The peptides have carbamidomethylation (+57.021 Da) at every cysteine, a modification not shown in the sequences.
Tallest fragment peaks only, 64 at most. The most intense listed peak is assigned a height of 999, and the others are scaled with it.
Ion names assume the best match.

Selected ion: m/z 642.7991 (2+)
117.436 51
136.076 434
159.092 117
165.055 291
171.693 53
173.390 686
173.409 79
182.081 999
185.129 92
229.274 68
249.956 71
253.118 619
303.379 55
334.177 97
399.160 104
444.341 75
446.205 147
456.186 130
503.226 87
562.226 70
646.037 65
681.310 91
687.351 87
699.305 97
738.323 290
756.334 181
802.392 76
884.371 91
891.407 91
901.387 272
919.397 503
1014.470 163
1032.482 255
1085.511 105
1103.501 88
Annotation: 182.081 (y1 +Y); 253.118 (y2 +A); 699.305 (b6); 756.334 (b7 +G); 919.397 (b8 +Y); 1032.482 (b9 +L); 1103.501 (b10 +A); 399.160 (b3-H2O); 456.186 (b4-H2O); 681.310 (b6-H2O); 738.323 (b7-H2O); 901.387 (b8-H2O); 1014.470 (b9-H2O); 1085.511 (b10-H2O); 185.129 (LA internal); 334.177 (GYL internal); 446.205 (PQGY internal); 136.076 (Y immonium); 159.092 (W immonium)
Call: ETWGPQGYLAY
Est. probability: 99%
Mods: none; Chemical formula: C61H81N13O18; Calculated monoisotopic mass: 1283.5823 Da; Bond coverage: 5 of 10; Species: Ferrimicrobium acidiphilum; Measured neutral mass: 1283.584 Da; Cleavage: one end was not made by the enzyme; Order not shown by the fragments: E1-Q6

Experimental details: This sample is of Ferrimicrobium acidiphilum DSM 19497 origin. Sample conditions: run type: fraction series; strain: DSM 19497; material: cells; fraction: basic reverse phase fraction 09. For digestion, trypsin was used. These are HCD spectra acquired on Orbitrap Fusion.